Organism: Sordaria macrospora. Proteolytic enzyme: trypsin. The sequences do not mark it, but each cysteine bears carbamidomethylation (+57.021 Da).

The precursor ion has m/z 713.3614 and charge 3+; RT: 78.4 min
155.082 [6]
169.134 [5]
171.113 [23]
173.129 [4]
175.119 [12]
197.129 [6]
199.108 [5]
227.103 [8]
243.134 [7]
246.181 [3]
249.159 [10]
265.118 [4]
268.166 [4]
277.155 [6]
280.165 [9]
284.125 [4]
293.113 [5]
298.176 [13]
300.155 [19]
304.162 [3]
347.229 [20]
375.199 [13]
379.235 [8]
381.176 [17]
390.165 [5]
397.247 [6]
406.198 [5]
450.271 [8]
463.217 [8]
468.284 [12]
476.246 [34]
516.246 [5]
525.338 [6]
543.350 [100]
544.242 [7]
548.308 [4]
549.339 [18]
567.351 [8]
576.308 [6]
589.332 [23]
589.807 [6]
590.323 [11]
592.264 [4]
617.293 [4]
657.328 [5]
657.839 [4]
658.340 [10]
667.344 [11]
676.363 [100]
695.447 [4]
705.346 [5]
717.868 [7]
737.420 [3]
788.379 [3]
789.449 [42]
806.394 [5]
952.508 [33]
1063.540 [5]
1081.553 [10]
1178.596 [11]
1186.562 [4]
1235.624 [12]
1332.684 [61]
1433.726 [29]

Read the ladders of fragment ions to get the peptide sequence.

Charge 3+ and m/z 713.3614 put the neutral mass of the precursor at 2137.062 Da.

y fragments, read from the C-terminus, starting with one water and one proton (19.018):
y1 175.119: +156.101 = R
y2 304.162: +129.043 = E
y3 375.199: +71.037 = A
y4 476.246: +101.047 = T
y5 589.332: +113.086 = L/I
y6 676.363: +87.031 = S
y7 789.449: +113.086 = L/I
y8 952.508: +163.059 = Y
y9 1081.553: +129.045 = E
y10 1178.596: +97.043 = P
y11 1235.624: +57.028 = G
y12 1332.684: +97.060 = P
y13 1433.726: +101.042 = T
The whole peptide (MH+) lies 704.34 above the last y ion, matching an unresolved gap

b-ion ladder, read starting at the N-terminus, from a single proton (1.007):
b2 171.113: +170.106 = a gap (could be A + V, or G + L/I, in either order)
b3 300.155: +129.042 = E
b4 463.217: +163.062 = Y
b5 576.308: +113.091 = L/I
b6 705.346: +129.038 = E
b7 806.394: +101.048 = T
b? 1186.562: +380.168 = an unresolved gap

Reading, N- to C-terminus: [170.106]EYLETPGPEYLSLTAER (unresolved stretches are given as masses). L is written for L/I.

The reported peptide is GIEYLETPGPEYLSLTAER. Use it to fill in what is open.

- GI: calculated 170.106, observed 170.106
Its calculated mass is 2137.058 Da, and the precursor gives 2137.062.

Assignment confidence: 99%
Explained peaks:
m/z 676.36: y6
m/z 1332.68: y12
m/z 789.45: y7
m/z 476.25: y4
m/z 952.51: y8
m/z 1433.73: y13
m/z 171.11: b2
m/z 589.33: y5
m/z 300.16: b3
m/z 381.18: int. PGPE
m/z 375.20: y3
m/z 1235.62: y11
m/z 175.12: y1
m/z 1178.60: y10
m/z 1081.55: y9
m/z 249.16: int. YL-CO
m/z 463.22: b4
m/z 227.10: int. PE
m/z 544.24: int. PGPEY
m/z 243.13: int. IE
m/z 277.16: int. YL
m/z 589.81: y10^2
m/z 155.08: int. PG
m/z 576.31: b5
m/z 705.35: b6
m/z 390.17: int. PEY
m/z 199.11: int. TP
m/z 293.11: int. EY
m/z 1063.54: y9-H2O
m/z 657.33: int. PGPEYL
m/z 406.20: int. IEY
m/z 806.39: b7
m/z 265.12: int. EY-CO
m/z 284.13: int. GPE
m/z 1186.56: b11
m/z 548.31: a5
m/z 657.84: y12-H2O^2
m/z 788.38: b7-H2O
m/z 304.16: y2